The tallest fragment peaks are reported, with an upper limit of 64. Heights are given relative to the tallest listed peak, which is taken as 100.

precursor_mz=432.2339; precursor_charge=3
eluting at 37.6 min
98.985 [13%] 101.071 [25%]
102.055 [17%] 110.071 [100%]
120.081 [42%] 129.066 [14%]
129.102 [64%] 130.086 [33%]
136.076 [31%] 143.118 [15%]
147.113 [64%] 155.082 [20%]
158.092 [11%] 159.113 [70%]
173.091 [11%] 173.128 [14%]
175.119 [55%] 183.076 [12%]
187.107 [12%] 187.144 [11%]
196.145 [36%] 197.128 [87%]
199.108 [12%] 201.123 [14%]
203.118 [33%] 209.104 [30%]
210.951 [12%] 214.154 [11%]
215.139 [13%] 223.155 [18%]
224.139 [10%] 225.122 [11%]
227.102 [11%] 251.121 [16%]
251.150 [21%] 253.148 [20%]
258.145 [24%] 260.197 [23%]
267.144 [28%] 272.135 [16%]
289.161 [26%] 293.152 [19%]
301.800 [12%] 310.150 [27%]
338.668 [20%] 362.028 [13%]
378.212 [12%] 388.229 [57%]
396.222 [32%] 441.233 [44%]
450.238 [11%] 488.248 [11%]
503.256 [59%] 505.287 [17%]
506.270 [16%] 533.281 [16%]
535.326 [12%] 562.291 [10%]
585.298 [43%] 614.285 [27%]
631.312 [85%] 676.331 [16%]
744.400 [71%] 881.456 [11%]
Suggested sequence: QLTAHLQDVNR (0.99)
PTMs: none; Error: +0.7 ppm; Intensity explained: 41%; Bond coverage: 7 of 10; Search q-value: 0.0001
Annotated peaks: 175.12: y1; 289.16: y2; 388.23: y3; 503.26: y4; 631.31: y5; 744.40: y6; 881.46: y7; 441.23: y7²⁺; 158.09: y1-NH3; 272.14: y2-NH3; 614.29: y5-NH3; 224.14: b2-H2O; 225.12: b2-NH3; 396.22: b4-H2O; 533.28: b5-H2O; 267.14: b5-H2O²⁺; 101.07: a1; 214.15: a2; 310.15: internal-TAH; 110.07: H immonium

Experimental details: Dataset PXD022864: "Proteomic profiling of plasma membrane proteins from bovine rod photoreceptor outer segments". The study covers Bos taurus and Mus musculus. Enzymatic digestion was performed using trypsin. The measurements used Q Exactive HF as the mass spectrometer and HCD for fragmentation.